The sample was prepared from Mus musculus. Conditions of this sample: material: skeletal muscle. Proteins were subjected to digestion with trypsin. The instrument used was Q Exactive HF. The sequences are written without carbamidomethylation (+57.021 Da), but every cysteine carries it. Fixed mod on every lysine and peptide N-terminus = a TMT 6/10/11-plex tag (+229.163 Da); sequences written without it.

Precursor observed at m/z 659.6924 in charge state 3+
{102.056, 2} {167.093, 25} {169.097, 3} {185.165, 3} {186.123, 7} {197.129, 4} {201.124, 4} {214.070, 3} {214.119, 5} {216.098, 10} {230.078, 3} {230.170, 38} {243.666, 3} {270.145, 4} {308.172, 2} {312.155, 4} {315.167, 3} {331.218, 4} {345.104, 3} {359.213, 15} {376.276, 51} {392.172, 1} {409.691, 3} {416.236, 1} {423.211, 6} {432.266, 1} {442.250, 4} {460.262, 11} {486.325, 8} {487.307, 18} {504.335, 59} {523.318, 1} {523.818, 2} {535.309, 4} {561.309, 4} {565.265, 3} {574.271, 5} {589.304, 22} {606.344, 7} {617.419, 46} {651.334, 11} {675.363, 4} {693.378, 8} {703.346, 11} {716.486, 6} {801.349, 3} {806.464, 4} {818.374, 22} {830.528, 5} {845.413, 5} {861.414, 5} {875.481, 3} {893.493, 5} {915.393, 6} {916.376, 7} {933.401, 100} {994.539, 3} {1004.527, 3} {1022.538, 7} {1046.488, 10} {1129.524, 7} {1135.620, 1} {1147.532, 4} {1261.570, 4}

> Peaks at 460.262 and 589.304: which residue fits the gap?
The difference is 129.042, which corresponds to glutamate (E), residue mass 129.043.

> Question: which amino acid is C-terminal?
Lysine (K)

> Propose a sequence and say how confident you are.
ETENDDLTNVIQK, very strong

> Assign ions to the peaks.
{"376.276": "y1", "504.335": "y2", "617.419": "y3", "716.486": "y4", "830.528": "y5", "359.213": "b1", "460.262": "b2", "589.304": "b3", "703.346": "b4", "818.374": "b5", "933.401": "b6", "1046.488": "b7", "1147.532": "b8", "1261.570": "b9", "486.325": "y2-H2O", "487.307": "y2-NH3", "442.250": "b2-H2O", "801.349": "b5-NH3", "915.393": "b6-H2O", "916.376": "b6-NH3", "1129.524": "b8-H2O", "331.218": "a1", "432.266": "a2", "561.309": "a3", "186.123": "NV-CO internal", "214.119": "NV internal", "216.098": "TN internal", "230.078": "ND internal", "315.167": "TNV internal", "345.104": "NDD internal", "102.056": "imm(E)", "230.170": "tag ion"}

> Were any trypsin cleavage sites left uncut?
No missed cleavages.

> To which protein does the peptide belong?
Importin-7 (Ipo7, Q9EPL8), residues 552 to 564.